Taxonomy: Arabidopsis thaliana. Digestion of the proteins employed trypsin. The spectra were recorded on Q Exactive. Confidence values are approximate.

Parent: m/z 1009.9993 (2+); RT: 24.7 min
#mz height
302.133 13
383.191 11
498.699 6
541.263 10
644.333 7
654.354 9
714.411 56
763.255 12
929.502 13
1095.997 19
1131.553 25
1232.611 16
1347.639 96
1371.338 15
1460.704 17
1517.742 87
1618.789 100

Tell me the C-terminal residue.
Lysine [K].

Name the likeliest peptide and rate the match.
AETVTGIDTSDNTPQQTIK [high, 99%]

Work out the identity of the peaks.
- 302.133: b3
- 383.191: b4-H2O
- 541.263: b6-H2O
- 654.354: b7-H2O
- 714.411: y6
- 929.502: y8
- 1131.553: y10
- 1232.611: y11
- 1347.639: y12
- 1460.704: y13
- 1517.742: y14
- 1618.789: y15